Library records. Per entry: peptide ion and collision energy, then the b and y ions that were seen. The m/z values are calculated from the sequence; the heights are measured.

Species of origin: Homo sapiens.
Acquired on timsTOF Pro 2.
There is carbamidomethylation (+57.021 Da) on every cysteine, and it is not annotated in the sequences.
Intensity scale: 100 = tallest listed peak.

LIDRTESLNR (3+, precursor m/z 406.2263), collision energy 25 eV
```text
1) m/z 289.162 (I 15) "y2"
2) m/z 402.246 (I 5) "y3"
3) m/z 408.217 (I 13) "b7²⁺"
4) m/z 438.238 (I 24) "y7²⁺"
5) m/z 489.278 (I 41) "y4"
6) m/z 495.752 (I 79) "y8²⁺"
7) m/z 498.303 (I 7) "b4"
8) m/z 552.294 (I 100) "y9²⁺"
9) m/z 599.351 (I 5) "b5"
10) m/z 618.321 (I 17) "y5"
11) m/z 719.368 (I 22) "y6"
12) m/z 728.394 (I 6) "b6"
13) m/z 815.426 (I 5) "b7"
```

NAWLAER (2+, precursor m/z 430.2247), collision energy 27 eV
```text
1) m/z 372.167 (I 41) "b3"
2) m/z 375.199 (I 68) "y3"
3) m/z 488.283 (I 84) "y4"
4) m/z 674.362 (I 100) "y5"
5) m/z 745.399 (I 33) "y6"
```

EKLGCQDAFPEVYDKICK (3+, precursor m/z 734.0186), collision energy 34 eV
```text
1) m/z 371.229 (I 58) "b3"
2) m/z 576.292 (I 77) "y9²⁺"
3) m/z 663.349 (I 86) "y5"
4) m/z 826.413 (I 58) "y6"
5) m/z 831.367 (I 66) "b7"
6) m/z 902.404 (I 88) "b8"
7) m/z 915.413 (I 100) "y15²⁺"
8) m/z 925.481 (I 26) "y7"
9) m/z 1049.472 (I 79) "b9"
10) m/z 1151.577 (I 60) "y9"
11) m/z 1275.567 (I 32) "b11"
```

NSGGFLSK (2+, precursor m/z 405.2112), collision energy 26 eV
```text
1) m/z 234.145 (I 62) "y2"
2) m/z 347.229 (I 85) "y3"
3) m/z 494.297 (I 65) "y4"
4) m/z 551.319 (I 51) "y5"
5) m/z 608.340 (I 100) "y6"
6) m/z 695.372 (I 54) "y7"
```